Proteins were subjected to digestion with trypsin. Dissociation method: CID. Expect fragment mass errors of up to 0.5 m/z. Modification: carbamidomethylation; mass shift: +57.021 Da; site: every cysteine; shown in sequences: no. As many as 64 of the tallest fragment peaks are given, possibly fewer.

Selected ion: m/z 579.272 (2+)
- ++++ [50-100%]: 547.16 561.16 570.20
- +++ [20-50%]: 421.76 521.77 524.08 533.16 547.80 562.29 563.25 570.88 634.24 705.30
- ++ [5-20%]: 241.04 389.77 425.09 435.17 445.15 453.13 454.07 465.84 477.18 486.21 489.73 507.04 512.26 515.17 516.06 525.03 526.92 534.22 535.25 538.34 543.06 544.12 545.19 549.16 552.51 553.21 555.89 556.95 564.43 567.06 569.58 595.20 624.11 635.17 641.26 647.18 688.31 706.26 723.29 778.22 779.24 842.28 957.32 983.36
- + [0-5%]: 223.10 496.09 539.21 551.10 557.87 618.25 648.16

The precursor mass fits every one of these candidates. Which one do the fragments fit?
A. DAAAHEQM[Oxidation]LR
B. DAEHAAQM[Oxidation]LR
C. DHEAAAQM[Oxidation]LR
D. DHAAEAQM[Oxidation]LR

DAEHAAQM[Oxidation]LR, candidate B. How many b and y ions does each candidate match? 8 for A, 13 for B, 10 for C and 9 for D.

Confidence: 99%
Identified fragments:
570.20,parent-H2O++
421.76,y7++
705.30,y6+
634.24,y5+
563.25,y4+
524.08,b5+
521.77,y9++
545.19,y4-H2O+
453.13,b4+
842.28,y7+
477.18,y8-H2O++
688.31,y6-NH3+
595.20,b6+
425.09,a4+
525.03,b5+ 13C
486.21,y8++
983.36,b9+
635.17,y5+ 13C
723.29,b7+